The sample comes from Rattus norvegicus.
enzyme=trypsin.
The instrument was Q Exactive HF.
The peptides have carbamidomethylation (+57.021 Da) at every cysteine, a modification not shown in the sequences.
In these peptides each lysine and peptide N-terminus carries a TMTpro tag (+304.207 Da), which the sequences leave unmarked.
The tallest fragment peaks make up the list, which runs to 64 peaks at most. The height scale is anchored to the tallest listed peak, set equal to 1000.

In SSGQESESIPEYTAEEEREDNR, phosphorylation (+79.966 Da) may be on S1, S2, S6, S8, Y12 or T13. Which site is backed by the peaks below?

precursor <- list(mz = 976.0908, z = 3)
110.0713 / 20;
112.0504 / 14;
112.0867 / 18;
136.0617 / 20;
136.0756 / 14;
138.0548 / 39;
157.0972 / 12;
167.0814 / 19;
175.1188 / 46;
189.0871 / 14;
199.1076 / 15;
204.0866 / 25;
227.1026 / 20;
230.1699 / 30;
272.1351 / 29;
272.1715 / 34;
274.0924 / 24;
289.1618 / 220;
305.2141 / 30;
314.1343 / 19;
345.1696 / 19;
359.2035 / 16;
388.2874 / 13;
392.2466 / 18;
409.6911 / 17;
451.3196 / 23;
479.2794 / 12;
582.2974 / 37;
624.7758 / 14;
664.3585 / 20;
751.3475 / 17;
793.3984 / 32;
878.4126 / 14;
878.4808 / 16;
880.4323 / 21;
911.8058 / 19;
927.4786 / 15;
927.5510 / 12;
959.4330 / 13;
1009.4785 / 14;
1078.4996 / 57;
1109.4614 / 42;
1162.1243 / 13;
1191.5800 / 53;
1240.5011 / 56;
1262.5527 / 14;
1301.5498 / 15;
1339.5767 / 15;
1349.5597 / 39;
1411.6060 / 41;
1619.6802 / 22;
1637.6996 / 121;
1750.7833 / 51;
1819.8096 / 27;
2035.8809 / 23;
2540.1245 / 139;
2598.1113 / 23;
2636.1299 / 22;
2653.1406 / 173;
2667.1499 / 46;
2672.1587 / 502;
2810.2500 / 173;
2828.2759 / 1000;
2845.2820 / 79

Modification at S8 explains b6 at 880.4323 and b7 at 1009.4785; modification at S6 does not. Ion(s) y11 at 1411.6060, y13 at 1637.6996 and y14 at 1750.7833: match for S8, no match for Y12. A modification at S8 accounts for y11 at 1411.6060, y13 at 1637.6996 and y14 at 1750.7833, whereas one at T13 does not. Result: site S8, SSGQESES(+79.97)IPEYTAEEEREDNR.

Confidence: 0.99
Interpreted peaks:
175.1188  y1
289.1618  y2
345.1696  y5++
409.6911  y6++
624.7758  y10++
1411.6060  y11
1637.6996  y13
1750.7833  y14
392.2466  b1
479.2794  b2
664.3585  b4
793.3984  b5
880.4323  b6
1009.4785  b7
272.1351  y2-NH3
1619.6802  y13-H2O
1819.8096  y15-H3PO4
2035.8809  y17-H3PO4
1078.4996  b8-H3PO4
1191.5800  b9-H3PO4
2540.1245  b20-H3PO4
112.0867  R-NH3 immonium
136.0756  Y immonium
305.2141  whole tag